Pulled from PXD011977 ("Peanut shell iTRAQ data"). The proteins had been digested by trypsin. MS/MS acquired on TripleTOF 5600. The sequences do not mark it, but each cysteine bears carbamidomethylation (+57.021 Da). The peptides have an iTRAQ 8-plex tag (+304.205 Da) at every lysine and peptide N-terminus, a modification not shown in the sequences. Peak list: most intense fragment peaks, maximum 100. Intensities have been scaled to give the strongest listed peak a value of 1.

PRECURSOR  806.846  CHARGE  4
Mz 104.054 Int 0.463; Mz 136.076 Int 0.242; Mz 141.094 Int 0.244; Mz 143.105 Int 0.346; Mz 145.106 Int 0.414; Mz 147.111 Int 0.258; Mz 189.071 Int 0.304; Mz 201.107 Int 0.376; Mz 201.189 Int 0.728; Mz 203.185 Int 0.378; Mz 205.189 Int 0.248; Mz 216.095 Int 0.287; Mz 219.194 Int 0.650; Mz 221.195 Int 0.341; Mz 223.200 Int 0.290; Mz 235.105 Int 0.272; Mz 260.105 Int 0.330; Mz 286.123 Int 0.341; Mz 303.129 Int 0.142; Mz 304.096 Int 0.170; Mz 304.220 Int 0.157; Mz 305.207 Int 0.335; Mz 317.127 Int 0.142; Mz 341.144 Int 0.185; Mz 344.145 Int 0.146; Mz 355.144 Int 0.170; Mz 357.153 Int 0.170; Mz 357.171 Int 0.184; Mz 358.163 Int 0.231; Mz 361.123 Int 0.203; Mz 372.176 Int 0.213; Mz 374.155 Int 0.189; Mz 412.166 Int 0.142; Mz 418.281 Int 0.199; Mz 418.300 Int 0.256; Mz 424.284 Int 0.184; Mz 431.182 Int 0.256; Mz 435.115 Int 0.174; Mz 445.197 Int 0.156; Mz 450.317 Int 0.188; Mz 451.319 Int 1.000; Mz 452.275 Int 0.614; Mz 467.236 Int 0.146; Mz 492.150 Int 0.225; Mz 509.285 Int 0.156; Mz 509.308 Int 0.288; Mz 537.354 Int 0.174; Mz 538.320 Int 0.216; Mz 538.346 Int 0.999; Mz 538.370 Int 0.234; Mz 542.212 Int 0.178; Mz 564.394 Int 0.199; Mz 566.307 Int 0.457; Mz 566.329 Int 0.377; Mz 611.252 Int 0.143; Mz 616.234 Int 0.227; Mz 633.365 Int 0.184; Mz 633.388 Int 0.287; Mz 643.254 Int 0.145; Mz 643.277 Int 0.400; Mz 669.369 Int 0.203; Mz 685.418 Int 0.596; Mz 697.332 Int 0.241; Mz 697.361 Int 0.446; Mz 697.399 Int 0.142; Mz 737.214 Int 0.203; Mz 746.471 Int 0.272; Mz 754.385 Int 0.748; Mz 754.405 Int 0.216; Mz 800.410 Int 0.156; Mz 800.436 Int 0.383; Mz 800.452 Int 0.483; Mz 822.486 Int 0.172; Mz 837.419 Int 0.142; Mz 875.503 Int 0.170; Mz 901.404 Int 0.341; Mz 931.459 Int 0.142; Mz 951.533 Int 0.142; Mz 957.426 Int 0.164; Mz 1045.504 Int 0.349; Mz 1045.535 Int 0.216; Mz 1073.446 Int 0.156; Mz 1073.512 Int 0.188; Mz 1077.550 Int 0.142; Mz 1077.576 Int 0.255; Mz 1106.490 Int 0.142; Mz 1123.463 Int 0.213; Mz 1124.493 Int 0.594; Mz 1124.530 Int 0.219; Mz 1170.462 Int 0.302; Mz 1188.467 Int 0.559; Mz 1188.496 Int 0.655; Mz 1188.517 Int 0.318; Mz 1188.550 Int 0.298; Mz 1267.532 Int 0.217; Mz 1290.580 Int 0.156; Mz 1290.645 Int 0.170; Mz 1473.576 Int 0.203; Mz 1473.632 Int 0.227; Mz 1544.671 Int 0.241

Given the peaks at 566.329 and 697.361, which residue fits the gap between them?
The difference is 131.032, which corresponds to methionine (M), residue mass 131.040.

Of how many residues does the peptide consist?
27 residues in total.

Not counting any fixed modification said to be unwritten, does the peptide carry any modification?
Yes, the peptide bears oxidation on M6.

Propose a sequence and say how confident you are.
FGGMGM[+15.9949]GDDPMGAMGAMGGMGGMDFSK
Reliability: 99%

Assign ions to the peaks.
immonium M at 104.054; int(MGA) at 260.105; int(PMG) at 286.123; int(GMD) at 304.096; int(GAMG) at 317.127; a1 at 424.284; int(M[+15.9949]GDD) at 435.115; y1 at 451.319; b1 at 452.275; b2 at 509.308; a3 at 538.320; y2 at 538.346; b3 at 566.329; a4 at 669.369; y3 at 685.418; b4 at 697.361; b5 at 754.385; y4 at 800.452; b6-CH4SO at 837.419; b6 at 901.404; y7 at 1045.535; b9-CH4SO at 1124.493; b9 at 1188.496; b10-H2O at 1267.532; b12 at 1473.632; b13 at 1544.671